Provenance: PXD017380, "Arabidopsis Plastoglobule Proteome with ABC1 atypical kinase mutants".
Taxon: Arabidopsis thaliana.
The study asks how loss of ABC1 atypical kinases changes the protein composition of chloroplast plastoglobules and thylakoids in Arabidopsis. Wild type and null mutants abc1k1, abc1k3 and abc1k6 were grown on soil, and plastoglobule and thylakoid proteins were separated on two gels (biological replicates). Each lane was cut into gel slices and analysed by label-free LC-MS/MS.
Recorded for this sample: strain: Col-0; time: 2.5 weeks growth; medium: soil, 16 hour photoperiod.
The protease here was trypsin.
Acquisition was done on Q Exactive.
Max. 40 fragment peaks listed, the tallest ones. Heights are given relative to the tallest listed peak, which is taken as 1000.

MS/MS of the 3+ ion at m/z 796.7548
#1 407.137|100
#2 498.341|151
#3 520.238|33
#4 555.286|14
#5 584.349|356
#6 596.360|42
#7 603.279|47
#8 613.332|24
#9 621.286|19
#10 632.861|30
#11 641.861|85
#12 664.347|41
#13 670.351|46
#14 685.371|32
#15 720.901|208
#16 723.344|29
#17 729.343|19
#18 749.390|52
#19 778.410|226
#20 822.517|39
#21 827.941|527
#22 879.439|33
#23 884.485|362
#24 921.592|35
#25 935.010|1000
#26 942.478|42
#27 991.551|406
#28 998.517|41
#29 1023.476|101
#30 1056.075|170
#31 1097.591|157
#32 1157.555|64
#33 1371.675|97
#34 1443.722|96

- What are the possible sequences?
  {"GGYEITIVDASN(+0.98)GREVIDIIPR": "confident"}

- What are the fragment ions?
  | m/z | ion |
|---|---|
| 498.34 | y4 |
| 520.24 | b5 |
| 584.35 | y10++ |
| 603.28 | b6-H2O |
| 621.29 | b6 |
| 632.86 | y11-H2O++ |
| 641.86 | y11++ |
| 685.37 | y12++ |
| 720.90 | y13++ |
| 778.41 | y14++ |
| 827.94 | y15++ |
| 879.44 | b17-H2O++ |
| 884.49 | y16++ |
| 935.01 | y17++ |
| 991.55 | y18++ |
| 1056.08 | y19++ |

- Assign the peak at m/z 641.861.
  Peak at m/z 641.861, assigned y11++: the last 11 residues (NGREVIDIIPR), charge 2+.

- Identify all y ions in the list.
  y4, y10, y11, y12, y13, y14, y15, y16, y17, y18 and y19.